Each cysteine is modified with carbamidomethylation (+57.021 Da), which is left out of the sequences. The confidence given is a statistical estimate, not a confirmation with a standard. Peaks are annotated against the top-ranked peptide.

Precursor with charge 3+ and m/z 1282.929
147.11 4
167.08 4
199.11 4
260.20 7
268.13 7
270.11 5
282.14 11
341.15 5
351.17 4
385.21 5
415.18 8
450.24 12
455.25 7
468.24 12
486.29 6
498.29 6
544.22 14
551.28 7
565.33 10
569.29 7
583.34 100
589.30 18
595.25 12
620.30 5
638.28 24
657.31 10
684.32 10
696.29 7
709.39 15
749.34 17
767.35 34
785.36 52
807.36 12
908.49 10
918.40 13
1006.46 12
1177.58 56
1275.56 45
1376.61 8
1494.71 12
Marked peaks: 147.11 [y1+ +K]; 260.20 [y2+ +L]; 486.29 [y4+ +PE]; 583.34 [y5+ +P]; 807.36 [y7+ +GS(ph)]; 1006.46 [y9+ +AQ]; 1275.56 [y12+ +PGD]; 638.28 [y12++]; 1376.61 [y13+ +T]; 415.18 [b4+]; 785.36 [b8+]; 565.33 [y5-H2O+]; 709.39 [y7-H3PO4+]; 918.40 [y8-NH3+]; 908.49 [y9-H3PO4+]; 1177.58 [y12-H3PO4+]; 589.30 [y12-H3PO4++]; 1494.71 [y15-H3PO4+]; 767.35 [b8-H2O+]; 199.11 [TP internal]; 270.11 [PGD internal]; 282.14 [PPS internal]; 341.15 [PGDA internal]; 385.21 [SVPT internal]; 468.24 [PPSSV internal]; 498.29 [PTSVI internal]; 544.22 [PSTEE internal]; 569.29 [PSSVPT internal]; 657.31 [PSTEEI internal]
Sequences that fit:
  TDTPPSSVPTSVISTPSTEEIQSETPGDAQGS(ph)PPELK (prob. 0.90)
Mods: phosphorylation on S32 | Intensity explained: 85% | Cleavages seen: 10 of 36 | Source protein: Chromatin assembly factor 1 subunit B (CHAF1B, Q13112)

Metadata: The biological source of the sample is Homo sapiens. Sample conditions: material: cancer cell line. Proteolysis was carried out with trypsin. The instrument was Q Exactive Plus.